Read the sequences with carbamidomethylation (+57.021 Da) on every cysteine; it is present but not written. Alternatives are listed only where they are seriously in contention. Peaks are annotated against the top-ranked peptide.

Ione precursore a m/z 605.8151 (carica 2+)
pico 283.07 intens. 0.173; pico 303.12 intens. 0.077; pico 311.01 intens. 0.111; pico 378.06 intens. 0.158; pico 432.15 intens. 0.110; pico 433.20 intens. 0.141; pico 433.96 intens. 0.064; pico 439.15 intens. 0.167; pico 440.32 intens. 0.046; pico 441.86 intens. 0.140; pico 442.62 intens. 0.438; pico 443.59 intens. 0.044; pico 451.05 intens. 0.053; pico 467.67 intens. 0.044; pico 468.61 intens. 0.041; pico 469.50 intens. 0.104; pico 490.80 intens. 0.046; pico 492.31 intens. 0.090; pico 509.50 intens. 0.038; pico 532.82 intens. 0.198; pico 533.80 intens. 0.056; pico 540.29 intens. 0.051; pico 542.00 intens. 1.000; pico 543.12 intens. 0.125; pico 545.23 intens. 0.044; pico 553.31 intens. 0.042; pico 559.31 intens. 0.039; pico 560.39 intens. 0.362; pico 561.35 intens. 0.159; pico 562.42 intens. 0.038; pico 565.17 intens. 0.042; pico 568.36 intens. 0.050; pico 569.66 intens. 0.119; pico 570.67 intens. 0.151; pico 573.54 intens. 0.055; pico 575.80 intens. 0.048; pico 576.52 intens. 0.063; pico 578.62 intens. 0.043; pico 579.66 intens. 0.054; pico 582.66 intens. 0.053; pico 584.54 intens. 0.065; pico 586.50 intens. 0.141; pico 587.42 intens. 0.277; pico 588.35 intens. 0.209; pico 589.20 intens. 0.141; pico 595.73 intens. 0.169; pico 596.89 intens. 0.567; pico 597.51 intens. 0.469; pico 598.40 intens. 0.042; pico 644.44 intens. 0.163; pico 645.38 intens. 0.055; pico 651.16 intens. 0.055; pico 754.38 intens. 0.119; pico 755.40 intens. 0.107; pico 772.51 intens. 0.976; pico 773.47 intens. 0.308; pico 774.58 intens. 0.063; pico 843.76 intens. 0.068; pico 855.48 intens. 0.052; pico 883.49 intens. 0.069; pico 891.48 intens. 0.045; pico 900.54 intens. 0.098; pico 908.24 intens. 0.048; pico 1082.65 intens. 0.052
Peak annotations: y2 +RK (303.12), y3 +E (432.15), y4 +K (560.39), y6 +PD (772.51), y7 +Q (900.54), b2 +FY (311.01), b3 +Q (439.15), b5 +PD (651.16), b7 +KE (908.24), y6-H2O (754.38), y7-NH3 (883.49), y7-H2O²⁺ (441.86), b7-NH3 (891.48), a2 (283.07), prec-H2O²⁺ (596.89), b3 isotope (440.32), y4 isotope (561.35), y6 isotope (773.47)
Best hit: FYQPDKERK, probability 99%
Molecular formula: C55H83N15O16
Calculated monoisotopic mass: 1209.6142 Da
Precursor mass error: +1.2 ppm
Matched intensity: 39%
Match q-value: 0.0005
Protein: Platelet-activating factor acetylhydrolase (Pla2g7, Q60963)
Species: Mus musculus
Neutral mass: 1209.616 Da
Order not shown by the fragments: F1-Y2, P4-D5, R8-K9

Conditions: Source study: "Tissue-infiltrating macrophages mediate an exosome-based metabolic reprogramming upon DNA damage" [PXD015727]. The sample was prepared from Mus musculus. Sample conditions: run type: fraction series; material: bone marrow-derived macrophage conditioned medium; medium: serum-free medium; time: 24 hours culture; extract: SDS-PAGE gel slices, in-gel trypsin digest. The sample was digested using trypsin. Spectra were acquired on LTQ Orbitrap. The fragment scans are low resolution (about ±0.5 m/z).